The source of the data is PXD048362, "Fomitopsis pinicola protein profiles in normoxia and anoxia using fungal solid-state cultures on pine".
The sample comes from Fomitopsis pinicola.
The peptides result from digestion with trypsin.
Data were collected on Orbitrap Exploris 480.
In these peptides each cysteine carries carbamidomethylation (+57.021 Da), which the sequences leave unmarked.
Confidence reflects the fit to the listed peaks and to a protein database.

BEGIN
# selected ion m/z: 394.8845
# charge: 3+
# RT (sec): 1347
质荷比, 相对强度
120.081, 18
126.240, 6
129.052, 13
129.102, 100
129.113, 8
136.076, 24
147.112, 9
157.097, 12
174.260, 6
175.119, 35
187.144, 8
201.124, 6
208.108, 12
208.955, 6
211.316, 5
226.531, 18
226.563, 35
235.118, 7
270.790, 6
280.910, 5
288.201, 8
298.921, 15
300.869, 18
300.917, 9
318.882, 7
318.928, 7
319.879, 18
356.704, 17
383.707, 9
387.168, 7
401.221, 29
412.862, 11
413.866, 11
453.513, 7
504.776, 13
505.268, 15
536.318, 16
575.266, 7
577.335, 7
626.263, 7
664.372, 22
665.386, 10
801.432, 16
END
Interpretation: GVQPHQTFLR
Confidence: very high
PTMs: none
Elemental formula: C53H83N17O14
Mass error: +1.0 ppm
Share of listed intensity explained: 46%
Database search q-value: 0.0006
Measured neutral mass: 1181.632 Da
Order not shown by the fragments: G1-V2, Q3-P4, T7-F8
Interpreted peaks:
ion	m/z
y1	175.119
y2	288.201
y4	536.318
y5	664.372
y6	801.432
y6++	401.221
b2	157.097
y8-NH3++	505.268
a2	129.102
internal PH	235.118
imm. F	120.081
imm. R	129.113